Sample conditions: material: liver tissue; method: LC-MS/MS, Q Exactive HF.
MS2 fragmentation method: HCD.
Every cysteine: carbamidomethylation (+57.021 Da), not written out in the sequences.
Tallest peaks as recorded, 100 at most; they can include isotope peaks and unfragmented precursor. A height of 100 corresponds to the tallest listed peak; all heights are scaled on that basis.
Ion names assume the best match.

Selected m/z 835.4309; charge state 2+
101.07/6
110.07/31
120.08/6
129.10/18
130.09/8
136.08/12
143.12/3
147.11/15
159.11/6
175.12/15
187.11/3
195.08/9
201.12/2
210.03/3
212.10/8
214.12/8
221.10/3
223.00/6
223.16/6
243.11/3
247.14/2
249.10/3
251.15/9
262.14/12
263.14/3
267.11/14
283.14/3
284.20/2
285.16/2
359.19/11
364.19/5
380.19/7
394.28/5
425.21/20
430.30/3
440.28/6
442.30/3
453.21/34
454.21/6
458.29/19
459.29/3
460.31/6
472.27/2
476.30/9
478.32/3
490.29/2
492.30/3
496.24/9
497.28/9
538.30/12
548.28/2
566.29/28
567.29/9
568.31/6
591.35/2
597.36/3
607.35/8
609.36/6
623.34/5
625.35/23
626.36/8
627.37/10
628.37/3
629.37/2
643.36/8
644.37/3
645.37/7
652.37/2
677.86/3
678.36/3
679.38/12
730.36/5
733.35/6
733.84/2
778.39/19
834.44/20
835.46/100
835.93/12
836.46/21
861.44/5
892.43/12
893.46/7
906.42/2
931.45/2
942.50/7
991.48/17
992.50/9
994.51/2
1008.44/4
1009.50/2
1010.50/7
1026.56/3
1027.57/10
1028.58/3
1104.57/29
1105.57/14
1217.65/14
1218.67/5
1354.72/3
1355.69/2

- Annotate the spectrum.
  147.11 -> y1+, 262.14 -> y2+, 425.21 -> y3+, 496.24 -> y4+, 991.48 -> y9+, 1104.57 -> y10+, 1217.65 -> y11+, 1354.72 -> y12+, 677.86 -> y12++, 187.11 -> b2+, 453.21 -> b4+, 566.29 -> b5+, 679.38 -> b6+, 623.34 -> b12++, 129.10 -> y1-H2O+, 130.09 -> y1-NH3+, 548.28 -> b5-H2O+, 159.11 -> a2+, 538.30 -> a5+, 212.10 -> internal-NP, 214.12 -> internal-VN, 223.16 -> internal-HI-CO, 249.10 -> internal-EH-H2O, 251.15 -> internal-HI, 267.11 -> internal-EH, 283.14 -> internal-PNA, 380.19 -> internal-EHI, 110.07 -> immonium H, 136.08 -> immonium Y, 454.21 -> b4+ M+1, 678.36 -> y12++ M+1, 1105.57 -> y10+ M+1

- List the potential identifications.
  {"SVEHIIVNPNAAYDK": "99%"}

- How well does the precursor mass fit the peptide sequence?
  m/z calculated: 835.4308. Resulting error: +0.1 ppm.

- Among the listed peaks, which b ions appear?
  b2, b4, b5, b6 and b12.